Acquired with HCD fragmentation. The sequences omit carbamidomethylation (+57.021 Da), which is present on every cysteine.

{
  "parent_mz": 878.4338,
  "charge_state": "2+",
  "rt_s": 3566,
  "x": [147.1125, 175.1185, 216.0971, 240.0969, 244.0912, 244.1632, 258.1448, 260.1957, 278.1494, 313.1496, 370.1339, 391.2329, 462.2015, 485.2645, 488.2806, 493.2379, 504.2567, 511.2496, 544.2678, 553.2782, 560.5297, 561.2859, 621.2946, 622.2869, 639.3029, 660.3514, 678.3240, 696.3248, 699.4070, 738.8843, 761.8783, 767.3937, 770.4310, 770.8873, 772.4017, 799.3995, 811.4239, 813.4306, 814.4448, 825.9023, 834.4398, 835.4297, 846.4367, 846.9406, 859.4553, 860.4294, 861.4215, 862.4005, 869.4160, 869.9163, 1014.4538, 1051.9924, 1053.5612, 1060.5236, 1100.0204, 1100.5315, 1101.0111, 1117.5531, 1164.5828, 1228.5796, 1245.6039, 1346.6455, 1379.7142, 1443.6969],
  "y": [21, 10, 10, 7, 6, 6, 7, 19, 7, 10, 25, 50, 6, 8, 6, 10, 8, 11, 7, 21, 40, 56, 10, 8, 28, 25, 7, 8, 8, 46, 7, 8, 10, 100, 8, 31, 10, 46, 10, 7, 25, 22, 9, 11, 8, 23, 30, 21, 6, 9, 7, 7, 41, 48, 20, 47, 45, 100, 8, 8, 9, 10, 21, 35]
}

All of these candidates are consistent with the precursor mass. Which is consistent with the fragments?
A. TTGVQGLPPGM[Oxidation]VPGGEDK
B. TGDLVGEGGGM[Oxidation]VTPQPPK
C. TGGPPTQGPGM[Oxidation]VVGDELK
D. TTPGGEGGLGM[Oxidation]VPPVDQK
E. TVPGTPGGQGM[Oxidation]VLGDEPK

It is C, TGGPPTQGPGM[Oxidation]VVGDELK. For the b and y ions, the match counts are 2 for A, 3 for B, 17 for C, 1 for D and 2 for E.

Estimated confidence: near certain
Explained peaks:
  147.1125 y1
  260.1957 y2
  504.2567 y4
  561.2859 y5
  660.3514 y6
  1060.5236 y10
  1117.5531 y11
  1245.6039 y12
  1346.6455 y13
  1443.6969 y14
  770.8873 y15^2+
  799.3995 y16^2+
  216.0971 b3
  313.1496 b4
  511.2496 b6
  639.3029 b7
  696.3248 b8
  544.2678 y5-NH3
  1100.5315 y11-NH3
  1228.5796 y12-NH3
  1379.7142 y14-CH4SO
  738.8843 y15-CH4SO^2+
  761.8783 y15-H2O^2+
  767.3937 y16-CH4SO^2+
  493.2379 b6-H2O
  621.2946 b7-H2O
  622.2869 b7-NH3
  678.3240 b8-H2O
  869.4160 precursor-H2O^2+
  869.9163 precursor-NH3^2+